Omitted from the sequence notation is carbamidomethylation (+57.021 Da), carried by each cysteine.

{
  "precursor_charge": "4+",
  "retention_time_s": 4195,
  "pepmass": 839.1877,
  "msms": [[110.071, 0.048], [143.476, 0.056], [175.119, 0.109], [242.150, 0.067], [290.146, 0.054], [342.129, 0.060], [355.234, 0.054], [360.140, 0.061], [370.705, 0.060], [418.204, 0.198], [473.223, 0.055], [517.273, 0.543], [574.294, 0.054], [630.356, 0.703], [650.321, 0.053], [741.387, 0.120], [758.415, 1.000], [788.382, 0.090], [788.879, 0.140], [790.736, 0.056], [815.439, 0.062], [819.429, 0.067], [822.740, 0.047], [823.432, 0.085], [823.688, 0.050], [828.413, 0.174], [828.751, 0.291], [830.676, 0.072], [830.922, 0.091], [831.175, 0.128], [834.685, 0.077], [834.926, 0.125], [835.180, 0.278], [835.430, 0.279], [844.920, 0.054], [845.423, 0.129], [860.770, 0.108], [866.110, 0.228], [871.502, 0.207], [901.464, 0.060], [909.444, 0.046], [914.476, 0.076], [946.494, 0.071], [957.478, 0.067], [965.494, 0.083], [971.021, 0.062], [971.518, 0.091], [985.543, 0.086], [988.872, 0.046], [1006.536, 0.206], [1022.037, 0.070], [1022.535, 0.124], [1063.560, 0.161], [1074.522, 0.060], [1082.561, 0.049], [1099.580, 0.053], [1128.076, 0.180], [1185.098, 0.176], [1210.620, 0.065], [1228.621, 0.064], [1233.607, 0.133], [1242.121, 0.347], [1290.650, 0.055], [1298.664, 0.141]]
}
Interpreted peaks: -
Candidates: no confident match
Neutral mass: 3352.722 Da

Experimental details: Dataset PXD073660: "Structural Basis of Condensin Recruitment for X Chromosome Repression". Organism(s): Caenorhabditis elegans. Experimental condition: treatment: BS3 cross-linking; dose: 0.5 mM BS3; extract: in-gel trypsin digest of cross-linked bands. Proteolysis was carried out with trypsin. Measured on Orbitrap Ascend.